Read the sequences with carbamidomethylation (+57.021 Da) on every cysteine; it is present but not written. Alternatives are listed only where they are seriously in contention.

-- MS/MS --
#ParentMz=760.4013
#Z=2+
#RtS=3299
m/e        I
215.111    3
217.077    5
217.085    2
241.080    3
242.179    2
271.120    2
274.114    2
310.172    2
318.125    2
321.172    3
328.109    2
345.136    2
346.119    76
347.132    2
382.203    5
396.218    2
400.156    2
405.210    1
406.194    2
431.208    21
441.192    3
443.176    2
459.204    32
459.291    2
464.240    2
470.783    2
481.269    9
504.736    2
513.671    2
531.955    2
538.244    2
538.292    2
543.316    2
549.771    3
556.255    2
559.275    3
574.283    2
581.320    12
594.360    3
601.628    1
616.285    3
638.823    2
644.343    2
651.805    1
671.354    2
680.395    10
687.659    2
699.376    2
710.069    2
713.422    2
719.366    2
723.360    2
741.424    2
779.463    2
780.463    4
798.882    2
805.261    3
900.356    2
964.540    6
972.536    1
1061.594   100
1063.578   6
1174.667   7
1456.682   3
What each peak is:
321.172	y3
581.320	y5
680.395	y6
779.463	y7
964.540	y9
1061.594	y10
1174.667	y11
217.085	b2
346.119	b3
459.204	b4
556.255	b5
328.109	b3-H2O
441.192	b4-H2O
538.244	b5-H2O
318.125	a3
431.208	a4
382.203	int PGQV
396.218	int IPGQ
459.291	int VVLF
481.269	int PGQVV
Proposed sequence: SEEIPGQVVLFSSK
Probability correct: 0.99
Formula: C68H110N16O23 | Theoretical neutral mass: 1518.7930 Da | Error: -3.2 ppm | Matched intensity: 75% | Observed mass: 1518.788 Da | Order not shown by the fragments: S1-E2, G6-Q7, L10-F11, S12-K14

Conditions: Digestion protease: trypsin.